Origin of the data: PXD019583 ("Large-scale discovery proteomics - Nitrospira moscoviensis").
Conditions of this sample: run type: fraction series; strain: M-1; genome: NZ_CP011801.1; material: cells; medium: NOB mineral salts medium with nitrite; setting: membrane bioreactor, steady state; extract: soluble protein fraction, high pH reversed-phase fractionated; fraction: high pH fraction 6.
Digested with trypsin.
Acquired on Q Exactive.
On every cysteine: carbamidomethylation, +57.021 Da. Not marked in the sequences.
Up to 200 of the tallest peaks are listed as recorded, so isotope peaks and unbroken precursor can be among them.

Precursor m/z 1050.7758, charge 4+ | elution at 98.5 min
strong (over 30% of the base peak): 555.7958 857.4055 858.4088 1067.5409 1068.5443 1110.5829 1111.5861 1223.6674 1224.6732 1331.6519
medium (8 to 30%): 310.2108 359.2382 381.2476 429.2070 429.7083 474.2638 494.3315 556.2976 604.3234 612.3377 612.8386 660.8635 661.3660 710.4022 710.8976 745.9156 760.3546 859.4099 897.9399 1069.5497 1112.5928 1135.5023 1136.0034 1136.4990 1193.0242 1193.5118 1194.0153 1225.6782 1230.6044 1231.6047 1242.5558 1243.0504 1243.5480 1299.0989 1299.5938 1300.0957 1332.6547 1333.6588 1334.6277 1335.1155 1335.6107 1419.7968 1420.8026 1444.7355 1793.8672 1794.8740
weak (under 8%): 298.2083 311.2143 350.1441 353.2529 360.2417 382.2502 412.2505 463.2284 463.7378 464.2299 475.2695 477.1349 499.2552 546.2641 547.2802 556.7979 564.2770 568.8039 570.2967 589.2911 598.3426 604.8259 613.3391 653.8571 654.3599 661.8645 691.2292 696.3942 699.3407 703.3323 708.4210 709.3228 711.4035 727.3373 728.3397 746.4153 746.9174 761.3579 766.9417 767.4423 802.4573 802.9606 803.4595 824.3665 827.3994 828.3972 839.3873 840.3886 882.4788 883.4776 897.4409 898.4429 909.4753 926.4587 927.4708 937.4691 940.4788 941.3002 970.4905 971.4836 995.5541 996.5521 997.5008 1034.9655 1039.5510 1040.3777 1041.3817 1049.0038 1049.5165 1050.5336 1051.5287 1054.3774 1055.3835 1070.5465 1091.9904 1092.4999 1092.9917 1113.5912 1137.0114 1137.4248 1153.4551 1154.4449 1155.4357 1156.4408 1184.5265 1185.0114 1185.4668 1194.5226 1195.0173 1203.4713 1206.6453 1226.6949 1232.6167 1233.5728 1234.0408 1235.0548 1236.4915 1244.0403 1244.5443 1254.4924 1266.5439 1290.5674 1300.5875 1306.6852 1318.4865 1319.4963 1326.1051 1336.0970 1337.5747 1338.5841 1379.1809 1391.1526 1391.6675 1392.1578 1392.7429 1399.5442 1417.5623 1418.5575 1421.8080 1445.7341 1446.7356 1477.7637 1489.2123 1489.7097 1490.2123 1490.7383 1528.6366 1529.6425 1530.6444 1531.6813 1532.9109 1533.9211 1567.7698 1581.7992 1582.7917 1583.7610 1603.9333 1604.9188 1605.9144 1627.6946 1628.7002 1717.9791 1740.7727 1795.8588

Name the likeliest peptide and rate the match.
1) IAVQEANRLDIPVIAIVDSNCDPDHITYPIPGNDDAIR: 99%

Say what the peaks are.
internal-IAI 298.2083; internal-IPV 310.2108; internal-IPV M+1 311.2143; internal-PDH 350.1441; y3 359.2382; y3 M+1 360.2417; internal-PVIA 381.2476; internal-PVIA M+1 382.2502; b4 412.2505; y8++ 429.2070; y8++ M+1 429.7083; internal-PDHI 463.2284; internal-PDHI M+1 464.2299; y4 474.2638; y4 M+1 475.2695; internal-DSNC 477.1349; internal-PVIAI 494.3315; b10-NH3++ 547.2802; b10++ 555.7958; b10++ M+1 556.2976; b10++ M+2 556.7979; internal-PDHIT 564.2770; y5 589.2911; b6 612.3377; b6 M+1 613.3391; b12++ 660.8635; b12++ M+1 661.3660; b12++ M+2 661.8645; y6 703.3323; b13++ 710.4022; b13++ M+1 710.8976; b13++ M+2 711.4035; internal-PDHITY 727.3373; internal-PDHITY M+1 728.3397; y7 760.3546; y7 M+1 761.3579; b14++ 766.9417; b14++ M+1 767.4423; b15++ 802.4573; b15++ M+1 802.9606; b15++ M+2 803.4595; y8-NH3 840.3886; y8 857.4055; y8 M+1 858.4088; y8 M+2 859.4099; b8 882.4788; b8 M+1 883.4776; y16++ 897.4409; y16++ M+1 897.9399; y16++ M+2 898.4429; y9 970.4905; b9 995.5541; b9 M+1 996.5521; y18++ 1034.9655; y10 1067.5409; y10 M+1 1068.5443; y10 M+2 1069.5497; y10 M+3 1070.5465; y19++ 1091.9904; y19++ M+1 1092.4999; b10 1110.5829; b10 M+1 1111.5861; b10 M+2 1112.5928; b10 M+3 1113.5912; y20++ 1135.5023; y20++ M+1 1136.0034; y20++ M+2 1136.4990; y21++ 1193.0242; b11-NH3 1206.6453; b11 1223.6674; b11 M+1 1224.6732; b11 M+2 1225.6782; y11 1230.6044; y11 M+1 1231.6047; y11 M+2 1232.6167; y22-NH3++ 1234.0408; y22++ 1242.5558; y22++ M+1 1243.0504; y22++ M+2 1243.5480; y22++ M+3 1244.0403; y23++ 1299.0989; y23++ M+1 1299.5938; y23++ M+2 1300.0957; y23++ M+3 1300.5875; y24-NH3++ 1326.1051; y12 1331.6519; y12 M+1 1332.6547; y12 M+2 1333.6588; y25++ 1391.1526; b13 1419.7968; b13 M+1 1420.8026; b13 M+2 1421.8080; y13 1444.7355; y13 M+1 1445.7341; y13 M+2 1446.7356; y27++ 1489.2123; y27++ M+1 1489.7097; y27++ M+2 1490.2123; y14 1581.7992; y14 M+1 1582.7917; y16 1793.8672; y16 M+1 1794.8740

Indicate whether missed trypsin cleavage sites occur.
Missed cleavages: 1; C-terminal to R8.

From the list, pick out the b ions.
b4, b6, b8, b9, b10, b11, b12, b13, b14 and b15.

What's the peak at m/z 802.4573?
m/z 802.4573 is identified as b15++, representing the first 15 residues (IAVQEANRLDIPVIA), charge 2+.

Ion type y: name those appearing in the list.
y3, y4, y5, y6, y7, y8, y9, y10, y11, y12, y13, y14, y16, y18, y19, y20, y21, y22, y23, y25 and y27.